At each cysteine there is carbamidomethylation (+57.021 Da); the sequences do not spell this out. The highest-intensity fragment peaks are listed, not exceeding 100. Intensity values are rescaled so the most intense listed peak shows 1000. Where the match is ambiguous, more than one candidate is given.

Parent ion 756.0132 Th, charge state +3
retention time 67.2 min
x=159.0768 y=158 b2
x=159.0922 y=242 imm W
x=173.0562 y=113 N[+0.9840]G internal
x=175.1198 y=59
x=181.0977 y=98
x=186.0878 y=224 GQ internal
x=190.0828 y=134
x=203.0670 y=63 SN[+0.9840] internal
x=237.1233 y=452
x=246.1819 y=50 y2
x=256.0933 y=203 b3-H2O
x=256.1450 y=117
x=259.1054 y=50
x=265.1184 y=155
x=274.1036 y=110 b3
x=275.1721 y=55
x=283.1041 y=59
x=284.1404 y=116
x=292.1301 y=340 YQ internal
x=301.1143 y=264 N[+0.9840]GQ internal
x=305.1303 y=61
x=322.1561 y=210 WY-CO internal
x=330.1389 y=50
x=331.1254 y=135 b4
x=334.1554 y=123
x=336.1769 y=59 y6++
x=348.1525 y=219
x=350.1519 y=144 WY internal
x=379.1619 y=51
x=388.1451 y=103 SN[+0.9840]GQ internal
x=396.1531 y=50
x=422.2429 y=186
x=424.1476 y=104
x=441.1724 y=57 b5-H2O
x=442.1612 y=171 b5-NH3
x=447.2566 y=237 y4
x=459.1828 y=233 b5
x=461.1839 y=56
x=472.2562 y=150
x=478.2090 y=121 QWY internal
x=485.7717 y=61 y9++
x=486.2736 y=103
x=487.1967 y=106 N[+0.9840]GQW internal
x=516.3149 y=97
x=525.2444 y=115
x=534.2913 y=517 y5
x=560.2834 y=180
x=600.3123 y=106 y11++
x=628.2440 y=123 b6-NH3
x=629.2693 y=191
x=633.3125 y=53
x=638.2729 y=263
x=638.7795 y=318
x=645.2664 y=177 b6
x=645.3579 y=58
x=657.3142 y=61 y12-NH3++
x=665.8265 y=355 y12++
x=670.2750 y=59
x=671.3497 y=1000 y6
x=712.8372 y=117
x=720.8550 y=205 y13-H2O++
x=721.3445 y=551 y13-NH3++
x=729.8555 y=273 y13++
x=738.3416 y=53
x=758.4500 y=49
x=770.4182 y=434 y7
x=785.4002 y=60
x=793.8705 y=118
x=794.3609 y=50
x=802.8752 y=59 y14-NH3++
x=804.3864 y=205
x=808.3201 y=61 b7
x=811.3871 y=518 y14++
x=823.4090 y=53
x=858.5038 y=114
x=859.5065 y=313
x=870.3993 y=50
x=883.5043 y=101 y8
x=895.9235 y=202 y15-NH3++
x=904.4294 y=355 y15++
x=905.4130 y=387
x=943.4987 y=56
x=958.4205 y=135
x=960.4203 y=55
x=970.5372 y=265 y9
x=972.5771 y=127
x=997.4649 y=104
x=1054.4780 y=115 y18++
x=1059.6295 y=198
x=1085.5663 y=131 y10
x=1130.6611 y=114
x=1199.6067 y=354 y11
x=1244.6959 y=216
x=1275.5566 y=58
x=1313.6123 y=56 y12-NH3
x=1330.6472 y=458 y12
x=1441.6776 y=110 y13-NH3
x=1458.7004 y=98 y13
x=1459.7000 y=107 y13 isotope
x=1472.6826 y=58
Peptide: ASN[+0.9840]GQWYQMNDSLVHSSNVK, probability 98%
Mods: deamidation on N3; Calculated monoisotopic mass: 2265.0120 Da; Share of listed intensity explained: 61%; Bond coverage: 16 of 19; Protein: Ubiquitin carboxyl-terminal hydrolase 36 (USP36, Q9P275); Precursor neutral mass: 2265.018 Da

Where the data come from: Sample from Homo sapiens. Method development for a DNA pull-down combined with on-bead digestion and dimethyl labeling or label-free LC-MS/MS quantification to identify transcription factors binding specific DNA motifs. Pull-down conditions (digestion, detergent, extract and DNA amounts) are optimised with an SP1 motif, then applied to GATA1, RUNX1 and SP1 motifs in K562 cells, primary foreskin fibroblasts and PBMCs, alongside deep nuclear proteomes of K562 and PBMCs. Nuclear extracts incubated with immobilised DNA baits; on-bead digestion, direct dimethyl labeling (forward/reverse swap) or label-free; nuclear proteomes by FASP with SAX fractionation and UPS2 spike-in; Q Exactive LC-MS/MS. Recorded for this sample: treatment: SP1 motif DNA; method: label-free; digestion: trypsin and LysC. Protease for the digest: trypsin. Fragmentation used: HCD.